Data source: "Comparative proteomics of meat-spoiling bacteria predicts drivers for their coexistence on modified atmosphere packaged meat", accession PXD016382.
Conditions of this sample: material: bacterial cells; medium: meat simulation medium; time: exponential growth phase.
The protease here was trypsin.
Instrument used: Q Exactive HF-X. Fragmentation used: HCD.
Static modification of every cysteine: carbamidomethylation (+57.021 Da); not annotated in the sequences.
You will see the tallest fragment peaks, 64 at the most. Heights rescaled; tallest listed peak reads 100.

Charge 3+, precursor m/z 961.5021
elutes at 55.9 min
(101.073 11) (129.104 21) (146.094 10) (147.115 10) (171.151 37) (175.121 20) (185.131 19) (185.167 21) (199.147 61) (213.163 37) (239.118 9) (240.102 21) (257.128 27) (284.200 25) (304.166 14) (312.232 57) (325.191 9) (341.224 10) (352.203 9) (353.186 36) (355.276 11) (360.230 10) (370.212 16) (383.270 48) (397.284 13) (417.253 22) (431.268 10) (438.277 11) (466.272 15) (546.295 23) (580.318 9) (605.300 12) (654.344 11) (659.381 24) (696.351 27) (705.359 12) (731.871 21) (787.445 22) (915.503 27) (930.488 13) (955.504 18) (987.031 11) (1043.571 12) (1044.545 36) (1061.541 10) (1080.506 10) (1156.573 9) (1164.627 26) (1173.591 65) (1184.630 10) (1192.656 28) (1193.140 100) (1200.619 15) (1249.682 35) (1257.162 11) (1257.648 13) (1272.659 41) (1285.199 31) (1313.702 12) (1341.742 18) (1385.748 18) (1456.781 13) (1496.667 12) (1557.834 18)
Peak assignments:
y1 +R	175.121
y2 +E	304.166
y3 +L	417.253
y4 +E	546.295
y5 +L	659.381
y6 +Q	787.445
y7 +Q	915.503
y8 +E	1044.545
y9 +E	1173.591
y10 +V	1272.659
y11 +L	1385.748
y12 +A	1456.781
y13 +T	1557.834
y20(2+)	1200.619
y21(2+) +I	1257.162
y22(2+) +L	1313.702
b2 +QQ	257.128
b3 +L	370.212
y9-NH3	1156.573
b2-H2O	239.118
b2-NH3	240.102
b3-H2O	352.203
b3-NH3	353.186
b4-NH3	466.272
b5-H2O	580.318
b9-H2O	1080.506
b10-NH3(2+)	605.300
b11-H2O(2+)	654.344
b12-NH3(2+)	705.359
a1	101.073
parent-H2O(3+)	955.504
int(AL)	185.131
int(LV-CO)	185.167
int(LV)	213.163
int(ALV)	284.200
ID: QQLIDDQEQKVTALVEEQQLELER
Estimated confidence: 0.90
Alternatives: nothing close
Calculated mass: 2881.4669 Da
Precursor mass error: +6.1 ppm
Cleavages seen: 16 of 23
Protein's organism: Carnobacterium maltaromaticum
Neutral mass: 2881.484 Da